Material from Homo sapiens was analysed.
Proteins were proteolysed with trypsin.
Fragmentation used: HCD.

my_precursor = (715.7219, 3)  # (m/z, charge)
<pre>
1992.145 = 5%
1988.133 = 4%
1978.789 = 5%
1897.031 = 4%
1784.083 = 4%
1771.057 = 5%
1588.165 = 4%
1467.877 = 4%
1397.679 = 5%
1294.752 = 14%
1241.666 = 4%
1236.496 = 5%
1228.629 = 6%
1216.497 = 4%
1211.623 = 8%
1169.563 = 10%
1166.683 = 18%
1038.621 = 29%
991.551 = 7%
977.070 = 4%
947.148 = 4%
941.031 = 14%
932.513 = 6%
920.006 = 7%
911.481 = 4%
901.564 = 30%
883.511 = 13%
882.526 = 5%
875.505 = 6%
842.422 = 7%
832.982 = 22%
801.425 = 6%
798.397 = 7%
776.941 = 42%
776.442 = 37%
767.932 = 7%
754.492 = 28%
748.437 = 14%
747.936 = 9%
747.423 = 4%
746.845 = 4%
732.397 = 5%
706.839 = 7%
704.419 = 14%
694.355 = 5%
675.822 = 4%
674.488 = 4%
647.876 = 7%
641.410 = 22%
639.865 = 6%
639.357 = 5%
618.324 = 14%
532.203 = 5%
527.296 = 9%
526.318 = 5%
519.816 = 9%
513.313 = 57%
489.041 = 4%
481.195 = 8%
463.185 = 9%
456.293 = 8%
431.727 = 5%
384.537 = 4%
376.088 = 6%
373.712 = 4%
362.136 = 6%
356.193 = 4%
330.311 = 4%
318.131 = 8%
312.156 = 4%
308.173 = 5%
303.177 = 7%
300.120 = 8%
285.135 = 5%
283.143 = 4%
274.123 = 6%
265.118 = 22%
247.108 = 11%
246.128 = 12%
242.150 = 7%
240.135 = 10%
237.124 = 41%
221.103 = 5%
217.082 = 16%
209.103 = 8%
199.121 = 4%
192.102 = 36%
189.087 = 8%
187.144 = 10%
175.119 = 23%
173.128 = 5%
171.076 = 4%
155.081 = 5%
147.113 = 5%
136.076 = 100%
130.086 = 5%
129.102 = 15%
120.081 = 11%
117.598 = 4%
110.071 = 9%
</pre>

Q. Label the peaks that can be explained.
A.
y1 +R: 175.12
y2 +Q: 303.18
y4 +PL: 513.31
y5 +K: 641.41
y6 +L: 754.49
y7 +F: 901.56
y8 +H: 1038.62
y8++: 519.82
y9 +Q: 1166.68
y10 +Q: 1294.75
y10++: 647.88
y11++ +I: 704.42
y12++ +S: 747.94
y13++ +G: 776.44
y14++ +L: 832.98
y15++ +T: 883.51
y16++ +D: 941.03
y17++ +T: 991.55
b2 +YT: 265.12
b4 +DT: 481.20
y10-NH3++: 639.36
y13-NH3++: 767.93
y16-NH3++: 932.51
b2-H2O: 247.11
b3-H2O: 362.14
b4-H2O: 463.19
a2: 237.12
int. TD-CO: 189.09
int. TD: 217.08
int. IQ: 242.15
int. HF: 285.14
int. TDT-H2O: 300.12
int. TDT: 318.13
int. HFLK: 526.32
imm. H: 110.07
imm. F: 120.08
imm. Y: 136.08
y12++ M+1: 748.44
y13++ M+1: 776.94

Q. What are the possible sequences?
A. YTDTLGSIQQHFLKPLQR, probability 0.99

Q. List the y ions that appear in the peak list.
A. y1, y2, y4, y5, y6, y7, y8, y9, y10, y11, y12, y13, y14, y15, y16 and y17.

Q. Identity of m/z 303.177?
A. The ion at m/z 303.177 is y2, corresponding to the last 2 residues (QR), charge 1+.

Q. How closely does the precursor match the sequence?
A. Error +2.8 ppm vs. calculated m/z 715.7199.

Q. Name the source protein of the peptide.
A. Proto-oncogene vav (VAV1, P15498), residues 209 to 226.